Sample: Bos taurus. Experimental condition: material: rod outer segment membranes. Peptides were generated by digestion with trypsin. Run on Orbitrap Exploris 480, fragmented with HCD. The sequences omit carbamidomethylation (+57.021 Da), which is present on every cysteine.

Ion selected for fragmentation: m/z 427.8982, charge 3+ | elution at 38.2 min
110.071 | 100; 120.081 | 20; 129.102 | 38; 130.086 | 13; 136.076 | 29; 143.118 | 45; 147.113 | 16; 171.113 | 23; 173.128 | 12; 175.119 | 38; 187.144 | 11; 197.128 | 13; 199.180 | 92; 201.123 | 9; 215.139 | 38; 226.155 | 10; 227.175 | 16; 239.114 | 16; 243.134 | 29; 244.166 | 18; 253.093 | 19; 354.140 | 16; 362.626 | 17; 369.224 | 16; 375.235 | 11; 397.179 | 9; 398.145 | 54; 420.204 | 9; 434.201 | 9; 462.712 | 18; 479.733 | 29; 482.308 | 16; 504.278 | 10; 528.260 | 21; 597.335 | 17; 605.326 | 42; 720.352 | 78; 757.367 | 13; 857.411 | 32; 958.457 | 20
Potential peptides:
* LIPTHDTEVTR (confidence 99%)
Chemical formula: C55H92N16O19
Calculated mass: 1280.6725 Da
Precursor error: +0.2 ppm
Backbone bonds with an ion: 8 of 10
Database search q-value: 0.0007
Species: Bos taurus
Neutral mass: 1280.673 Da
Termini: one end was not made by the enzyme
Order taken from the database: V9-T10
Matched peaks:
110.07 → imm(H)
199.18 → a2
720.35 → y6
605.33 → y5
175.12 → y1
857.41 → y7
479.73 → y8^2
528.26 → y9^2
958.46 → y8
253.09 → int HD
227.18 → b2
239.11 → int TH
354.14 → int THD
173.13 → int VT-28
375.24 → y3
504.28 → y4
201.12 → int VT
420.20 → y7-18^2